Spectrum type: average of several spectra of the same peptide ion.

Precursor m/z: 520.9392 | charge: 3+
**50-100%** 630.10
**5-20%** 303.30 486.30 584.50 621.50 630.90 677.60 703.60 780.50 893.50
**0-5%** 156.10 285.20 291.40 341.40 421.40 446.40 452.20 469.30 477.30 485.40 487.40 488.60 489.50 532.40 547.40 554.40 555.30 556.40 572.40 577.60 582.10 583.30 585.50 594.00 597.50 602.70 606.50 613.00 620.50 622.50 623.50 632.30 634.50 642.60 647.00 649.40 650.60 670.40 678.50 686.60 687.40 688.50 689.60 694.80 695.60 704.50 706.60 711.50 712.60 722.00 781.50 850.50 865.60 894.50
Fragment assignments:
303.30: y2
687.40: y5
469.30: b4
597.50: b5
711.50: b6
572.40: b9²⁺
630.10: b10²⁺
703.60: b11²⁺
285.20: y2-H2O
688.50: y5 13C
Possible identities:
1. RALQQNYLRDFH | 0.99
PTMs: none
Elemental formula: C69H105N23O19
Explained intensity: 45%
Backbone bonds with an ion: 7 of 11
Source protein: Cyclin-dependent kinase 1 (cdc2, P04551)
Protein's organism: Schizosaccharomyces pombe
Stretches of unproven order: R1-Q4, L8-R9

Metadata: The sample originates from Schizosaccharomyces pombe. Precursor fragmentation: CID. Fragment m/z values are accurate only to about 0.5.